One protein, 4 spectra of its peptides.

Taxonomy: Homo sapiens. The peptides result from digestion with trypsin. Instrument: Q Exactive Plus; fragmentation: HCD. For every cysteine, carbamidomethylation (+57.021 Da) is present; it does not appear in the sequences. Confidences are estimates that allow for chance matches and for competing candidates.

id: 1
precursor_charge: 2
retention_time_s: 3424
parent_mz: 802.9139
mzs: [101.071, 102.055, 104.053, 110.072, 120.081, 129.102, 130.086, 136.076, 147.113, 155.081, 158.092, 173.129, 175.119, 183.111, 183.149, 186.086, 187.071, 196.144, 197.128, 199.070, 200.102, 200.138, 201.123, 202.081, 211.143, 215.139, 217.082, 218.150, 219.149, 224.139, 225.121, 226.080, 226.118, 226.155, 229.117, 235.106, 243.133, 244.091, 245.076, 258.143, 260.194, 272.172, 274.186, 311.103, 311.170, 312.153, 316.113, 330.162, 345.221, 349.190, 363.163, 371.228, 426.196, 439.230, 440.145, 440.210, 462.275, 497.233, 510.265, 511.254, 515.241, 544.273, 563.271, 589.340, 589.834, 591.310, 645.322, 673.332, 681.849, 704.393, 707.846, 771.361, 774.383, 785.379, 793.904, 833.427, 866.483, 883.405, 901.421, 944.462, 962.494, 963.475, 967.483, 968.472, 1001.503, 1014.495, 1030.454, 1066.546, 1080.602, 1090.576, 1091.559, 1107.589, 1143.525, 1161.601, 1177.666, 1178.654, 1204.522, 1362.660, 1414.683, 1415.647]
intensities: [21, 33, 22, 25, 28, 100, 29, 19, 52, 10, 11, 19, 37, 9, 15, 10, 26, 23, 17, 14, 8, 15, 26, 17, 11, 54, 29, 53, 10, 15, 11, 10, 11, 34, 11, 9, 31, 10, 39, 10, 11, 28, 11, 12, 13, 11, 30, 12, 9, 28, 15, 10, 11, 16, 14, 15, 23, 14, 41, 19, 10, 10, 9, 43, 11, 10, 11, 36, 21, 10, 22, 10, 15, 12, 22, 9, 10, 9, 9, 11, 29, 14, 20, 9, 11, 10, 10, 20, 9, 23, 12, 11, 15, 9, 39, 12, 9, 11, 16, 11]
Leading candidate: ELSNAKEELELMAK (confidence 0.99)
Peak assignments: y1 at 147.113; y2 at 218.150; y3 at 349.190; y4 at 462.275; y5 at 591.310; y6 at 704.393; y7 at 833.427; y8 at 962.494; y9 at 1090.576; y10 at 1161.601; y12 at 1362.660; y12^2 at 681.849; b2 at 243.133; b3 at 330.162; b5 at 515.241; b8 at 901.421; b9 at 1014.495; b10 at 1143.525; y1-18 at 129.102; y1-17 at 130.086; y2-18 at 200.138; y2-17 at 201.123; y8-18 at 944.462; y12-17^2 at 673.332; b2-18 at 225.121; b3-18 at 312.153; b4-18 at 426.196; b5-18 at 497.233; b8-18 at 883.405; b10-18^2 at 563.271; a1 at 102.055; a2 at 215.139; prec-18^2 at 793.904; imm. M at 104.053

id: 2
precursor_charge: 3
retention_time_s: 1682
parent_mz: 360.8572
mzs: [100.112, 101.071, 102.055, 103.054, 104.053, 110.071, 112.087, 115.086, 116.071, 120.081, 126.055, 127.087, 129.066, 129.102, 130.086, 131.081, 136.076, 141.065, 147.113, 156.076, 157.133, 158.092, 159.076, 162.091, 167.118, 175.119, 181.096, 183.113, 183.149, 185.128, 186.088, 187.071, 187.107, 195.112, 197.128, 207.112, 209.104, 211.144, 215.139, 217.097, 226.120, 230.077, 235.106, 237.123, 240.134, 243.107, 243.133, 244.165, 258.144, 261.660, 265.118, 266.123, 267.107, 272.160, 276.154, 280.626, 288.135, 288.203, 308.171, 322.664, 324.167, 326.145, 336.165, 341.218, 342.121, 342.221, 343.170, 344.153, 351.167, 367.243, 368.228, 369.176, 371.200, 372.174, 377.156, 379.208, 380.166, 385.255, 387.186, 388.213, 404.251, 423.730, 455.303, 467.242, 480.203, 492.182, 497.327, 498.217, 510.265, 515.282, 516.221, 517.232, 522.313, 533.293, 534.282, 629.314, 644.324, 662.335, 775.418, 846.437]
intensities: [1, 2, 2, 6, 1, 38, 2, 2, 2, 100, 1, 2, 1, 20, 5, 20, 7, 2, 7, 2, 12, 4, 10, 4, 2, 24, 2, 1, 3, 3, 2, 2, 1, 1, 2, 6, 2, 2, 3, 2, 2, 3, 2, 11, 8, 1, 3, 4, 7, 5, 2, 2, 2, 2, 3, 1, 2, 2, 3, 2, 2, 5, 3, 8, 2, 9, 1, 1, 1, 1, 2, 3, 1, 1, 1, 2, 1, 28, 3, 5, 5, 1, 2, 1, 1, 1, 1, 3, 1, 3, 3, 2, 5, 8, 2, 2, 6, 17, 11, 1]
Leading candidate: FSALEEKEK (confidence 0.99)
Peak assignments: y1 at 147.113; y2 at 276.154; y3 at 404.251; y4 at 533.293; y5 at 662.335; y6 at 775.418; y6^2 at 388.213; y7^2 at 423.730; y8^2 at 467.242; b2 at 235.106; y1-18 at 129.102; y1-17 at 130.086; y2-18 at 258.144; y4-18 at 515.282; y5-18 at 644.324; y5-18^2 at 322.664; y6-18^2 at 379.208; b2-18 at 217.097; b3-18 at 288.135; a2 at 207.112; internal-SAL at 272.160; internal-EEK-18 at 369.176; internal-LEE at 372.174; internal-EEK at 387.186; imm. E at 102.055; imm. F at 120.081

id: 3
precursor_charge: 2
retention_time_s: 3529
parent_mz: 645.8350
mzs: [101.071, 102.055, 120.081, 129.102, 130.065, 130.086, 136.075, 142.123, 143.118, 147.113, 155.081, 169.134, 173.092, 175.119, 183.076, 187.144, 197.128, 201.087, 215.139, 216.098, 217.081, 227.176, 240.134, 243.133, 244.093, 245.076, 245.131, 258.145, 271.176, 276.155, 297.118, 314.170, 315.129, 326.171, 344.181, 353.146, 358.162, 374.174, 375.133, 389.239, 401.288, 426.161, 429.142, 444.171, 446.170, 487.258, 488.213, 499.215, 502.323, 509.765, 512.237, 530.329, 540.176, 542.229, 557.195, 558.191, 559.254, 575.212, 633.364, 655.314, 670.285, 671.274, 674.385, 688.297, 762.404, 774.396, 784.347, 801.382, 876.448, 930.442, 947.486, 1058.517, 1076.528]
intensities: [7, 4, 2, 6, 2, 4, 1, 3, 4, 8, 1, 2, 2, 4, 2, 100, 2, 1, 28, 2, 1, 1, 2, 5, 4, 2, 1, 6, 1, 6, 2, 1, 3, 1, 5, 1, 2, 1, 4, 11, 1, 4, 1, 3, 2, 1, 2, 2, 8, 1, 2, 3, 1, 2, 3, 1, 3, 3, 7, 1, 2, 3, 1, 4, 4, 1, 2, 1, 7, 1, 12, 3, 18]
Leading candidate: TLEANEMLLEK (confidence 0.99)
Peak assignments: y1 at 147.113; y2 at 276.155; y3 at 389.239; y4 at 502.323; y5 at 633.364; y6 at 762.404; y7 at 876.448; y8 at 947.486; y9 at 1076.528; b2 at 215.139; b3 at 344.181; y1-18 at 129.102; y1-17 at 130.086; y2-18 at 258.145; y9-18 at 1058.517; b2-18 at 197.128; b3-18 at 326.171; b5-17 at 512.237; a2 at 187.144; internal-EA-28 at 173.092; internal-EA-18 at 183.076; internal-EA at 201.087; internal-NE-28 at 216.098; internal-LL at 227.176; internal-LE at 243.133; internal-NE at 244.093; internal-ML at 245.131; internal-EAN-18 at 297.118; internal-LEA at 314.170; internal-EAN at 315.129; internal-EML at 374.174; internal-NEM at 375.133; internal-EANE at 444.171; internal-ANEM at 446.170; internal-EMLL at 487.258; internal-NEML at 488.213; imm. E at 102.055

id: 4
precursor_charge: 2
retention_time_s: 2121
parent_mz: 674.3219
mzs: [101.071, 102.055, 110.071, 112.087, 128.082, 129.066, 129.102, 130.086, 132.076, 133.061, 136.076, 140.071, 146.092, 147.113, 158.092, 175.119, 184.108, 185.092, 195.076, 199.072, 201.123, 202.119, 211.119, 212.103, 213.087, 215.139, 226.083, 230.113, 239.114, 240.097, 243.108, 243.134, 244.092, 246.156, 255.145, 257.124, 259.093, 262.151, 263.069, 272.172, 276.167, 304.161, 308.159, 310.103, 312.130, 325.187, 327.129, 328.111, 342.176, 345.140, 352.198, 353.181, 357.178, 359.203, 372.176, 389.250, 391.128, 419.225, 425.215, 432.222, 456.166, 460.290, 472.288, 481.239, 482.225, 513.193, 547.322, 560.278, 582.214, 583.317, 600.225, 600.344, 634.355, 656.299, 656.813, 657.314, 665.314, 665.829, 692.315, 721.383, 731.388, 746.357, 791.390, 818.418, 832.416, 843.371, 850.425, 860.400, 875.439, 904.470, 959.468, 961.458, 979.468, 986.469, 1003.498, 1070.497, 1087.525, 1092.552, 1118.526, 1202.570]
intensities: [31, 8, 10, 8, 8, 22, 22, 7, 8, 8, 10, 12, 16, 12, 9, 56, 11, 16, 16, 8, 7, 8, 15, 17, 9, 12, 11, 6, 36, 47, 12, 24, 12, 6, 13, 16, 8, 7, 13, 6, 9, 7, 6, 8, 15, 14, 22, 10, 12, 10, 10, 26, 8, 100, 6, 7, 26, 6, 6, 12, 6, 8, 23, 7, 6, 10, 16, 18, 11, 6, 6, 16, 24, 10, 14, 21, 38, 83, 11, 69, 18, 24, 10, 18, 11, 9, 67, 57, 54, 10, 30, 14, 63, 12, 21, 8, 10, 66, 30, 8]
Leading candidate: QTDQGSMQIPSR (confidence 0.99)
Peak assignments: y1 at 175.119; y2 at 262.151; y3 at 359.203; y4 at 472.288; y5 at 600.344; y6 at 731.388; y7 at 818.418; y8 at 875.439; y9 at 1003.498; y10 at 1118.526; b2 at 230.113; b3 at 345.140; y1-17 at 158.092; y3-17 at 342.176; y5-17 at 583.317; y9-17 at 986.469; b2-18 at 212.103; b2-17 at 213.087; b3-18 at 327.129; b3-17 at 328.111; b5-17 at 513.193; b6-17 at 600.225; a1 at 101.071; a2 at 202.119; prec-18^2 at 665.314; imm. R-17 at 112.087
Likely interfering peptide: NQSIIVSGESGAGK (2+), giving y1 at 147.113; b2 at 243.108; y5 at 419.225; y8 at 692.315; y9 at 791.390; y10 at 904.470

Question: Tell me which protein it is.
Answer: Myomegalin (PDE4DIP, Q5VU43).